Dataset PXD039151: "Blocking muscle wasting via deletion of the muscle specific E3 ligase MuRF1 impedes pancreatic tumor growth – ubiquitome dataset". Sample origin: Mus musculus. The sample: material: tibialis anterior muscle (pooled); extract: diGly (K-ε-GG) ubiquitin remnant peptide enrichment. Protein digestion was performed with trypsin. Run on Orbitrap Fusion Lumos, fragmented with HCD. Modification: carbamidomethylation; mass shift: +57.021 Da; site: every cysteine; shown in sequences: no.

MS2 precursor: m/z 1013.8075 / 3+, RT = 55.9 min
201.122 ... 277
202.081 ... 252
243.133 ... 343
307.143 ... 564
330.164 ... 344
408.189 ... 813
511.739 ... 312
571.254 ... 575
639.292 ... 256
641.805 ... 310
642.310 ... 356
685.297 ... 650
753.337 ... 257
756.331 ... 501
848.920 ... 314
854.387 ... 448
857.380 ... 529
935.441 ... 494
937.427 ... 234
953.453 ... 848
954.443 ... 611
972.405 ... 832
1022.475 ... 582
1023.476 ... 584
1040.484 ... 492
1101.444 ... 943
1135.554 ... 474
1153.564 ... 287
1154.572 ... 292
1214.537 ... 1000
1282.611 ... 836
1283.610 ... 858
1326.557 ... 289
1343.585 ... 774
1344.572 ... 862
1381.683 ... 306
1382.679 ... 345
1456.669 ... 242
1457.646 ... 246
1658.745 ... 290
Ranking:
1. LVCHENTVSLEVSNLELEDTANYTCK at M+1 70%
2. LVCHENTVSLEVSN(deam)LELEDTANYTCK 15%
3. anything else 15%
Observed mass: 3038.401 Da (M+1 peak)
Assignments for the first candidate:
201.122 ... 277 = int. TV
202.081 ... 252 = int. SN
243.133 ... 343 = int. LE
307.143 ... 564 = y2
330.164 ... 344 = int. SLE
408.189 ... 813 = y3
511.739 ... 312 = b9-18(2+)
571.254 ... 575 = y4
639.292 ... 256 = b5
641.805 ... 310 = b11(2+)
642.310 ... 356 = b11(2+) 13C
685.297 ... 650 = y5
753.337 ... 257 = b6
756.331 ... 501 = y6
848.920 ... 314 = unassigned
854.387 ... 448 = b7
857.380 ... 529 = y7
935.441 ... 494 = b8-18
937.427 ... 234 = unassigned
953.453 ... 848 = b8
954.443 ... 611 = unassigned
972.405 ... 832 = y8
1022.475 ... 582 = b9-18
1023.476 ... 584 = b9-17
1040.484 ... 492 = b9
1101.444 ... 943 = y9
1135.554 ... 474 = b10-18
1153.564 ... 287 = b10
1154.572 ... 292 = b10 13C
1214.537 ... 1000 = y10
1282.611 ... 836 = b11
1283.610 ... 858 = b11 13C
1326.557 ... 289 = y11-17
1343.585 ... 774 = y11
1344.572 ... 862 = unassigned
1381.683 ... 306 = b12
1382.679 ... 345 = b12 13C
1456.669 ... 242 = y12
1457.646 ... 246 = unassigned
1658.745 ... 290 = unassigned